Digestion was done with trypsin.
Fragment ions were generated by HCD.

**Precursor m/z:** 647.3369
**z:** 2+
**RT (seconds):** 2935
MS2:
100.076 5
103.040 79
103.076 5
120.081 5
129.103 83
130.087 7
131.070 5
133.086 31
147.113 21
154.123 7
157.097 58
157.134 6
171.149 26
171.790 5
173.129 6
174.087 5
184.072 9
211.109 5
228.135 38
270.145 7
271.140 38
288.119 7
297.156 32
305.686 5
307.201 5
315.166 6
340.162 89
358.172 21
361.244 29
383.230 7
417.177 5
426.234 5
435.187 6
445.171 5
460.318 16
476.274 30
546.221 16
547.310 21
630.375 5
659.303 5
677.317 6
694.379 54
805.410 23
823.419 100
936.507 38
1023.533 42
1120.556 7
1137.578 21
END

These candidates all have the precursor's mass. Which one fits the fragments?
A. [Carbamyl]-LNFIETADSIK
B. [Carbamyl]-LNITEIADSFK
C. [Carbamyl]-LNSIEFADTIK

Option C: [Carbamyl]-LNSIEFADTIK.

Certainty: 0.90
Peak assignments: F immonium = 120.081, a(1) = 129.103, y(1)-17 = 130.087, y(1) = 147.113, b(1) = 157.097, b(2) = 271.140, internal ADT = 288.119, internal NSI-18 = 297.156, internal NSI = 315.166, b(3)-18 = 340.162, b(3) = 358.172, y(3) = 361.244, internal FADT = 435.187, y(4) = 476.274, y(5) = 547.310, y(6) = 694.379, y(7)-18 = 805.410, y(7) = 823.419, y(8) = 936.507, y(9) = 1023.533, y(10)-17 = 1120.556, y(10) = 1137.578